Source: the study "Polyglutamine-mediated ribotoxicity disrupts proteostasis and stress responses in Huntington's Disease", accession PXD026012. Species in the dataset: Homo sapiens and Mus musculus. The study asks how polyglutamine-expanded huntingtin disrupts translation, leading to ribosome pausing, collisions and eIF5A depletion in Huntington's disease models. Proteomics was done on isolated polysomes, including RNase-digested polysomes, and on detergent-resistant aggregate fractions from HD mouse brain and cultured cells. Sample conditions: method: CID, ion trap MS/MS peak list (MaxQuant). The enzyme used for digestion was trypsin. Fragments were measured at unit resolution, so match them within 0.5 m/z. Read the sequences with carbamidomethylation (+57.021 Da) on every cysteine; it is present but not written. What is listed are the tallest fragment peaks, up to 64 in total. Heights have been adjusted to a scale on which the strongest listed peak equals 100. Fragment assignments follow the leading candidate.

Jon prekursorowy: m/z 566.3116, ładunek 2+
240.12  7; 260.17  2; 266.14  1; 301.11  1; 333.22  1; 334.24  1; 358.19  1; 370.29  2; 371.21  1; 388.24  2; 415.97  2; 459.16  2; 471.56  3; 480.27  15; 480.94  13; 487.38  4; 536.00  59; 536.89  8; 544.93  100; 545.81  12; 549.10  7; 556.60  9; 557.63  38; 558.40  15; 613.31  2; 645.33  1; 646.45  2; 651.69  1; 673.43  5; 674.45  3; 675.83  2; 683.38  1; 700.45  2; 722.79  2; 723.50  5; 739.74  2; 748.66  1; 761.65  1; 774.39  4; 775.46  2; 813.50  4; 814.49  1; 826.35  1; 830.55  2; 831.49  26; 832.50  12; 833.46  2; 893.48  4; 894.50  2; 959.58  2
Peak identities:
388.24  y3 +QLK
487.38  y4 +V
673.43  y5 +W
774.39  y6 +T
831.49  y7 +G
480.27  y8++ +K
813.50  y7-H2O
557.63  p-H2O++
674.45  y5 isotope
775.46  y6 isotope
832.50  y7 isotope
Peptide: (+43.01)-EKGTWVQLK - 0.85
Mass error: +0.2 ppm; Intensity explained: 29%; Bond coverage: 6 of 8; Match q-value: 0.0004; Neutral mass: 1130.609 Da; Order not shown by the fragments: Q7-K9